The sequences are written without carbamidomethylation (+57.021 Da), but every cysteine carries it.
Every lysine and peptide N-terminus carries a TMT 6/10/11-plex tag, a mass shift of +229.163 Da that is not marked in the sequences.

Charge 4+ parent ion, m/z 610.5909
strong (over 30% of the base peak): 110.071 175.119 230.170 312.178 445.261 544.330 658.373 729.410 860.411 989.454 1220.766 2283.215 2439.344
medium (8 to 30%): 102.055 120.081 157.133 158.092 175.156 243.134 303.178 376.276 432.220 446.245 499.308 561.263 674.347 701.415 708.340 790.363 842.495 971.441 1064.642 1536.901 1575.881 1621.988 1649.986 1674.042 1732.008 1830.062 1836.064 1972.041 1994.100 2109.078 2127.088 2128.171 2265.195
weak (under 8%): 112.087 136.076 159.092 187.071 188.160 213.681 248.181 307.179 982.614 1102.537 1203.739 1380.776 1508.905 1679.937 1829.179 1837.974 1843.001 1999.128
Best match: TDFDKNKIWYEHR (almost certain, 99%)
PTMs: only the fixed ones | Calculated mass: 2438.3315 Da | Error: +1.2 ppm | Explained intensity: 36% | Bond coverage: 8 of 12 | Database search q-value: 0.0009 | Organism: Homo sapiens | Measured neutral mass: 2438.334 Da | Order taken from the database: T1-D2, F3-D4, K5-K7
Fragment ions:
175.119 y1
2439.344 precursor
230.170 whole tag
312.178 y2
110.071 immonium H
2128.171 b11
708.340 b4
158.092 y1-17
446.245 b2
102.055 immonium E
1649.986 b8
1732.008 y9
1836.064 b9
120.081 immonium F
1536.901 b7
790.363 y5
1621.988 a8
1994.100 y11
136.076 immonium Y
159.092 immonium W
112.087 immonium R-17
1999.128 b10
1508.905 a7

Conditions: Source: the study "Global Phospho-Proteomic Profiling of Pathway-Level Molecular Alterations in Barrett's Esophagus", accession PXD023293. The sample was prepared from Homo sapiens. Sample conditions: material: esophageal biopsy; multiplexed: Barrett's esophagus, paired adjacent normal and non-Barrett's control biopsies. The peptides come from proteins digested with trypsin. The instrument in this experiment was Q Exactive HF-X. Fragment peaks have been charge-reduced to 1+ wherever their charge could be determined.